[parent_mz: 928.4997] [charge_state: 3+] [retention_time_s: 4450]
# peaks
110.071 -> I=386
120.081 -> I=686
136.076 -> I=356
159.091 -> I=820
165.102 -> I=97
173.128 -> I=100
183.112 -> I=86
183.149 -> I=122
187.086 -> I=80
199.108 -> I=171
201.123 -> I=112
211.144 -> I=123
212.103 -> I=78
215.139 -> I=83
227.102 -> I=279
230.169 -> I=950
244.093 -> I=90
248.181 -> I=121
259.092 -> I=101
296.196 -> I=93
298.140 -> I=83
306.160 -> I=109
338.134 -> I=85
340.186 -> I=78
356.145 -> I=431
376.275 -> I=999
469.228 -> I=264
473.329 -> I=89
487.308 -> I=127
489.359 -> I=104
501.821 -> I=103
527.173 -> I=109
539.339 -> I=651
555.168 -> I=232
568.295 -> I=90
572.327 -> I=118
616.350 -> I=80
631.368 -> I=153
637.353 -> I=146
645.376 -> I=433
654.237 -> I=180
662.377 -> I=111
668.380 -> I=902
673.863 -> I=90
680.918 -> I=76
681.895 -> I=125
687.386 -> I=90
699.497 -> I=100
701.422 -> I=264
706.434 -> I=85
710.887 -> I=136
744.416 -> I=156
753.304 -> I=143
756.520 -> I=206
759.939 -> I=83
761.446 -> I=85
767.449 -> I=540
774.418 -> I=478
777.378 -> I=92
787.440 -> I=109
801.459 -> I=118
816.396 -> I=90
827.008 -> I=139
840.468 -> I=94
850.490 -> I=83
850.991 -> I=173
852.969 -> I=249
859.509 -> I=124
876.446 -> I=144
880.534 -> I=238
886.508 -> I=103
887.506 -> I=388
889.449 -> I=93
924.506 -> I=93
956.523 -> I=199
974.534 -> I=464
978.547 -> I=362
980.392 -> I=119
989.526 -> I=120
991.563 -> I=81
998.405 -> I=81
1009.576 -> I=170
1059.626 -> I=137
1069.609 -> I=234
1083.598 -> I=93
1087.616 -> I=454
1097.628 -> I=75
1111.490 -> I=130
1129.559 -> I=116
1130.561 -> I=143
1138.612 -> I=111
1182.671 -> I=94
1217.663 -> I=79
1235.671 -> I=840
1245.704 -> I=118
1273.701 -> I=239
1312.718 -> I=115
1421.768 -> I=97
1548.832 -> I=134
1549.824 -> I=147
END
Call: SAEK(+229.16)EISLWFQPEELVEYK(+229.16) (very strong)
Modifications: a TMT 6/10/11-plex tag on K4 and a TMT 6/10/11-plex tag on K19; Molecular formula: C124[13C]8H201N25[15N]2O38; Share of listed intensity explained: 65%; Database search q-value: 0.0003; Protein match: Nucleoside diphosphate kinase A (Nme1, P15532); Residues the ladder does not order: S1-K4
Annotation:
immonium F	120.081
immonium Y	136.076
immonium W	159.091
internal IS-CO	173.128
internal IS-H2O	183.112
internal PE-CO	199.108
internal IS	201.123
internal PE	227.102
whole tag	230.169
internal EE	259.092
internal PEE-H2O	338.134
internal PEE	356.145
y1+	376.275
internal PEEL	469.228
internal EK(+229.16)	487.308
y2+	539.339
internal PEELV	568.295
internal EK(+229.16)E	616.350
b9++	637.353
b4+	645.376
y3+	668.380
internal AEK(+229.16)E	687.386
b10++	710.887
y4+	767.449
b5+	774.418
a6+	859.509
y5+	880.534
b6+	887.506
b7-H2O+	956.523
b7+	974.534
y6-H2O+	991.563
y6+	1009.576
a8+	1059.626
b8-H2O+	1069.609
b8+	1087.616
y7+	1138.612
y8-H2O+	1217.663
y8+	1235.671
a9+	1245.704
b9+	1273.701
b11+	1548.832
b11+ 13C	1549.824

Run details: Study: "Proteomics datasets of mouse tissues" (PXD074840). Derived from Mus musculus. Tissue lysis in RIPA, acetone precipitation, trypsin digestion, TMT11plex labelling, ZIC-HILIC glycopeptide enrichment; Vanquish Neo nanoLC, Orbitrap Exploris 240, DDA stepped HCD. Sample details: strain: C57BL/6N; sex: male and female mixed in TMT set. The peptides come from proteins digested with trypsin. Setup: Orbitrap Exploris 240, HCD.